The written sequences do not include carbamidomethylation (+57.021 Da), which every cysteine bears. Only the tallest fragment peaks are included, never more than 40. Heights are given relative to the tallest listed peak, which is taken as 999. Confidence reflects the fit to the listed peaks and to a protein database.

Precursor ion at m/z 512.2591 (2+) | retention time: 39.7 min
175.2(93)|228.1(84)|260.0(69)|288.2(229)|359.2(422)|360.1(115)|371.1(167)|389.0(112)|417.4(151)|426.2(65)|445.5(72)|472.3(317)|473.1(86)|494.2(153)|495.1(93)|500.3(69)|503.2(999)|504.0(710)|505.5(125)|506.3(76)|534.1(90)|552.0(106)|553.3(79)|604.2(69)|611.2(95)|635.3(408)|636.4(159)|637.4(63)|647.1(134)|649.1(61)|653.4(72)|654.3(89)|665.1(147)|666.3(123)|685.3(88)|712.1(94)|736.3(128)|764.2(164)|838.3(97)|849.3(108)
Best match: DGSEYIALR
How sure: high
Modifications: none
Precursor mass error: +0.4 ppm
Intensity explained: 63%
Cleavages seen: 7 of 8
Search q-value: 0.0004
Residues whose order the peaks leave open: D1-G2
Annotated peaks:
175.2: y1
288.2: y2
359.2: y3
472.3: y4
635.3: y5
764.2: y6
426.2: y7++
260.0: b3
389.0: b4
552.0: b5
665.1: b6
736.3: b7
849.3: b8
371.1: b4-H2O
534.1: b5-H2O
647.1: b6-H2O
503.2: precursor-H2O++
360.1: y3 M+1
473.1: y4 M+1
636.4: y5 M+1

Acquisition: Protease: trypsin. Tandem mass spectra were obtained by CID. The fragment scans are low resolution (about ±0.5 m/z).